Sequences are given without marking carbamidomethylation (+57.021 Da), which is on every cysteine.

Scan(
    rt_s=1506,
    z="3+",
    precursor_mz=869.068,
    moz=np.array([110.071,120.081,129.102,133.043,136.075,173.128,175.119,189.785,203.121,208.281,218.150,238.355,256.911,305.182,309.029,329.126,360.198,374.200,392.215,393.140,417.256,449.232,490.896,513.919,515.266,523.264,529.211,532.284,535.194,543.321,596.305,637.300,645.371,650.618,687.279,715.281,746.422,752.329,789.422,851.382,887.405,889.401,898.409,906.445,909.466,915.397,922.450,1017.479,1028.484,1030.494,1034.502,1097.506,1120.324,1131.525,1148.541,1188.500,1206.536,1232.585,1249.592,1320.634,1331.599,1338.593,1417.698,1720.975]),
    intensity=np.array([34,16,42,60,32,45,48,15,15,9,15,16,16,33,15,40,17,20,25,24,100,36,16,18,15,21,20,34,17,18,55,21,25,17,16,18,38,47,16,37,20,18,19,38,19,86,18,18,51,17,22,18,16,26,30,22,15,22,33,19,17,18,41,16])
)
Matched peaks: immonium H 110.071, immonium C(cam) 133.043, immonium Y 136.075, a2 173.128, y1 175.119, int CPA 329.126, int NDY 393.140, y3 417.256, y4-NH3 515.266, b5 523.264, y4 532.284, b6 637.300, y5 645.371, y6 746.422, b7 752.329, a8 887.405, y7 906.445, b8 915.397, y8-NH3 1017.479, b9 1028.484, y8 1034.502, y9-NH3 1131.525, y9 1148.541, b10 1188.500, y10-NH3 1232.585, y10 1249.592, y11 1320.634, b12-H2O 1338.593, y12 1417.698
Call: SIQGHNDYICPATNQCTIDKNR, probability 0.99
Modifications: only the fixed ones
Molecular formula: C106H169N35O38S2
Matched intensity: 59%
Bonds covered: 16 of 21
Order not shown by the fragments: S1-H5, K20-N21

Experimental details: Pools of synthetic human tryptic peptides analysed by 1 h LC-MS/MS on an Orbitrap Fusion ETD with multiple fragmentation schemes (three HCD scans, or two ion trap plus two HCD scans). Sample conditions: run type: standard. How were the ions fragmented? By HCD. Material: synthetic peptides.